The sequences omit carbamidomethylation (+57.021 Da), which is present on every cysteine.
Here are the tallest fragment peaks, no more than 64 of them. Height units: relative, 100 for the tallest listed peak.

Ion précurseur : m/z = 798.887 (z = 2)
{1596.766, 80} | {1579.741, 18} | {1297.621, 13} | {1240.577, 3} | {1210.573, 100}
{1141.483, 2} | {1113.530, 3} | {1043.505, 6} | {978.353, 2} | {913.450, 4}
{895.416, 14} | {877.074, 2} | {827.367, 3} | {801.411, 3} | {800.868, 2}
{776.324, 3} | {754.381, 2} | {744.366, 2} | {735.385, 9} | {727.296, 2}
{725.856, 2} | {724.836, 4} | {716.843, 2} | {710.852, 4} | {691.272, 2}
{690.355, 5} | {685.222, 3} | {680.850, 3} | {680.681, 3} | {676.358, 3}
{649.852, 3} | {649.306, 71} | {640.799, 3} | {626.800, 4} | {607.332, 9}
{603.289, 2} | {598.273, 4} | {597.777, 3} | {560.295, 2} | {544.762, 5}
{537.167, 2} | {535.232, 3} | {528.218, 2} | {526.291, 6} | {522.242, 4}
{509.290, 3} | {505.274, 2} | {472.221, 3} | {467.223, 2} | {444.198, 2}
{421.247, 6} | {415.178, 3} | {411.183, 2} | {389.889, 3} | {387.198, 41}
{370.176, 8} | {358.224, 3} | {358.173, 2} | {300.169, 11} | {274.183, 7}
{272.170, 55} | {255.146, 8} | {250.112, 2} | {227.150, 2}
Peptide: WISPAFCQWFVR (99%)
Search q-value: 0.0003 | Protein: Carboxypeptidase B (CPB1, P15086) | Residues: 180-191 | Neutral mass: 1595.759 Da | Cleavage: one end was not made by the enzyme | Residues whose order the peaks leave open: W1-I2, A5-F6, V11-R12
Identified fragments:
272.170: a2
274.183: y2
300.169: b2
387.198: b3
421.247: y3
607.332: y4
640.799: y10-NH3++
649.306: y10++
735.385: y5
895.416: y6
1113.530: y8
1210.573: y9
1297.621: y10
1596.766: parent

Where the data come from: The protein sample was treated with trypsin for digestion.